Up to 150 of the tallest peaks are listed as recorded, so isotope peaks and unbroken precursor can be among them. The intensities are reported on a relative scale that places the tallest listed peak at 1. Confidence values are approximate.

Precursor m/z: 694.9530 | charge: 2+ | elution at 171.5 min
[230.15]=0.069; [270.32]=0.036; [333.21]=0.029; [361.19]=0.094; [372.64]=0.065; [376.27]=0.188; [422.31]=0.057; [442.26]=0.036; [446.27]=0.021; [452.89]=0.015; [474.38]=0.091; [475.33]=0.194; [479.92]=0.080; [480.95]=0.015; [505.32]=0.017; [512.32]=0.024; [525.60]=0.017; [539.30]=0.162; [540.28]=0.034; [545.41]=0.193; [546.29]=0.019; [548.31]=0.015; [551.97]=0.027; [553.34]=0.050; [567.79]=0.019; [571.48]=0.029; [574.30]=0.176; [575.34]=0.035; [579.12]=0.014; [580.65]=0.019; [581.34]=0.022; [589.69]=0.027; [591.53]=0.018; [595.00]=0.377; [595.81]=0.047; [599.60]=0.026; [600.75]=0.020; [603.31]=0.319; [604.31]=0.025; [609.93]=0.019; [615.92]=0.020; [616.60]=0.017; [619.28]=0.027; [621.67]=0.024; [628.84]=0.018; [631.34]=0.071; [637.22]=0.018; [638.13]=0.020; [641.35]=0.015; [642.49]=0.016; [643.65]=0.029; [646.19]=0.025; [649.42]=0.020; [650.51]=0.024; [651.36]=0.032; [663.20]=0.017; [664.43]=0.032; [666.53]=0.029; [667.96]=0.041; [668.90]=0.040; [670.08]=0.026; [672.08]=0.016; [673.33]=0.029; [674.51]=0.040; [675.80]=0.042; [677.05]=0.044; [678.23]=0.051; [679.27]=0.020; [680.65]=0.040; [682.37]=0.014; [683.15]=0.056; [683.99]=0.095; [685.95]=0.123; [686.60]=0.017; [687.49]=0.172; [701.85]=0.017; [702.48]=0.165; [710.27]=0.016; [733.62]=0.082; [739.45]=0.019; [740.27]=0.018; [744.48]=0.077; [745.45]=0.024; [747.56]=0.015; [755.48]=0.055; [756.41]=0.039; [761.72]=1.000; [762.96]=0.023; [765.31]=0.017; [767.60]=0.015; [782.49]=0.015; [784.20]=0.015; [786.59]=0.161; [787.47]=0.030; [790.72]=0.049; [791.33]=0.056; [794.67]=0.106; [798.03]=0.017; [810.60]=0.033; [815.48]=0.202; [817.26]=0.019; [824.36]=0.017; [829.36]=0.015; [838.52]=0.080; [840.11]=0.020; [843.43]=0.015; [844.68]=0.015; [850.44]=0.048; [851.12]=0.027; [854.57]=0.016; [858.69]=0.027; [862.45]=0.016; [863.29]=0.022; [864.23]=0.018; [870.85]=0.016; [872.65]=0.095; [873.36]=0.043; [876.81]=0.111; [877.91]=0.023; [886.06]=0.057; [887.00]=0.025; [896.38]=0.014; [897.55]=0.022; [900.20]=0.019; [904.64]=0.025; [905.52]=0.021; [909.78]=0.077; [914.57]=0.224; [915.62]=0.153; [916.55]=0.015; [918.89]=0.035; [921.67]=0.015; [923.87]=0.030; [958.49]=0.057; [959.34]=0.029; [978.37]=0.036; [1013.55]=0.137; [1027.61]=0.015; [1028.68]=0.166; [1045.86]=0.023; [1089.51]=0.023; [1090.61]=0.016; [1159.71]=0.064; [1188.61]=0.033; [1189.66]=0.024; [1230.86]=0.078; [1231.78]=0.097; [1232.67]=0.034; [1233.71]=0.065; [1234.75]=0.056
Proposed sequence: [TMT6plex]-MLEVLVVK[TMT6plex] (very high, 99%)
Formula: C59[13C]8H119N11[15N]2O15S; Share of listed intensity explained: 31%; Cleavages seen: 7 of 7; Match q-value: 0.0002; Taxon: Homo sapiens
What each peak is: b3 = 603.31, b6 = 914.57, b5 = 815.48, y2 = 475.33, y1 = 376.27, y3 = 574.30, y4 = 687.49, y7 = 1028.68, b4 = 702.48, y5 = 786.59, y6 = 915.62, b7 = 1013.55, p-H2O²⁺ = 685.95, b1 = 361.19, b2 = 474.38, a1 = 333.21, b3+i = 604.31, a2 = 446.27, y6+i = 916.55

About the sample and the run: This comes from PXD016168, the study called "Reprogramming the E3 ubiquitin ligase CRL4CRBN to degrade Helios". The sample material stems from Homo sapiens. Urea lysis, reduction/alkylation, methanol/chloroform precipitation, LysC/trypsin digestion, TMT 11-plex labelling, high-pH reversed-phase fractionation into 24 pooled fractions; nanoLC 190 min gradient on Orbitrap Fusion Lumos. The peptides result from digestion with trypsin. Recorded with CID fragmentation (instrument: Orbitrap Fusion Lumos). The fragment scans are low resolution (about ±0.5 m/z).